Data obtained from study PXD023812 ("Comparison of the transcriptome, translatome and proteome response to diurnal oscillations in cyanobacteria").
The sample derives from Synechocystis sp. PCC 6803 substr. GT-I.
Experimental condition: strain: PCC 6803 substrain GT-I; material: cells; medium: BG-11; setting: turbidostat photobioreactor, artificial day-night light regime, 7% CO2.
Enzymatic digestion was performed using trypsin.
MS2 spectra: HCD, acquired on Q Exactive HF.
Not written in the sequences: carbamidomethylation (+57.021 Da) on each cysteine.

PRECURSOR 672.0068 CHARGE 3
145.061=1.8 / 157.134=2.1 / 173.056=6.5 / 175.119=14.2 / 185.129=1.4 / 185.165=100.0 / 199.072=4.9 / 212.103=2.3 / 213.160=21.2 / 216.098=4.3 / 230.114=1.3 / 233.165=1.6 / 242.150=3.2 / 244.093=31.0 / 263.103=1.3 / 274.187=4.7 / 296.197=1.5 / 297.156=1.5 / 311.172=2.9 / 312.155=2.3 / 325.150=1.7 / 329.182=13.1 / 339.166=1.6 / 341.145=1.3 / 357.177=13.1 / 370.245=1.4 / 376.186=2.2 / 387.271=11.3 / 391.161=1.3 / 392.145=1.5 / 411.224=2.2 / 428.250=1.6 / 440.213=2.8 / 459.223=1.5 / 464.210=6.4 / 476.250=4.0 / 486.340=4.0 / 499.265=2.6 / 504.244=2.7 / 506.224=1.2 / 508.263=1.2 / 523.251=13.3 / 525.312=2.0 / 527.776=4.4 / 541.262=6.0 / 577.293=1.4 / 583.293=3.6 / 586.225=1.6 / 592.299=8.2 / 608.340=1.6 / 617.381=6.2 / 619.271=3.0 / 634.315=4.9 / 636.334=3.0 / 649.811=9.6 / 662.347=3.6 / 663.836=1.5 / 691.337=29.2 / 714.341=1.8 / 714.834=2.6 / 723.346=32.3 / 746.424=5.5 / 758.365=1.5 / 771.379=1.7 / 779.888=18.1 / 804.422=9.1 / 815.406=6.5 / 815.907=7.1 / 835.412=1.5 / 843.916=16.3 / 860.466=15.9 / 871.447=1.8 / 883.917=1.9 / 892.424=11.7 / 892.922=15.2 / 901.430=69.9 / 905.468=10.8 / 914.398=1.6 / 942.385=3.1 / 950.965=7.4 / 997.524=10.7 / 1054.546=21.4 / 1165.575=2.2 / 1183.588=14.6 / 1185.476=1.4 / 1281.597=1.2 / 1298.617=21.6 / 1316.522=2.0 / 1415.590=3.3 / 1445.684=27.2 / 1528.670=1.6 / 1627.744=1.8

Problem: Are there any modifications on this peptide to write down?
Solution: Yes. The peptide carries the following: deamidation on N3.

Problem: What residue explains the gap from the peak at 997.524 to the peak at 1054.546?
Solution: That is a gap of 57.022, so it matches glycine (G) (residue mass 57.021).

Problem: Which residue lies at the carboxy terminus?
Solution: R (arginine).

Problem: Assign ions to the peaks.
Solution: y1 at 175.12, y2 at 274.19, y3 at 387.27, y4 at 486.34, y5 at 617.38, y6 at 746.42, y7 at 860.47, y8 at 997.52, y8 2+ at 499.27, y9 at 1054.55, y9 2+ at 527.78, y10 at 1183.59, y10 2+ at 592.30, y11 at 1298.62, y11 2+ at 649.81, y12 at 1445.68, y12 2+ at 723.35, y13 2+ at 779.89, y14 2+ at 815.41, y15 2+ at 843.92, y16 2+ at 901.43, y17 2+ at 950.97, y17 3+ at 634.32, b2 at 213.16, b14 at 1528.67, b15 at 1627.74, y3-NH3 at 370.25, y10-H2O at 1165.58, y10-H2O 2+ at 583.29, y11-NH3 at 1281.60, y12-H2O 2+ at 714.34, y12-NH3 2+ at 714.83, y13-NH3 2+ at 771.38, y16-H2O 2+ at 892.42, y16-NH3 2+ at 892.92, a2 at 185.17, internal N(deam)G-CO at 145.06, internal AI-CO at 157.13, internal N(deam)G at 173.06, internal AI at 185.13, internal NE-CO at 216.10, internal GAI at 242.15, internal NE at 244.09, internal FD at 263.10, internal N(deam)GAI at 357.18, internal IFD at 376.19, internal FDE at 392.15, y14 2+ isotope at 815.91

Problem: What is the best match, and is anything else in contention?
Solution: LVN(deam)GAIFDEGHNEMVLVR, 99%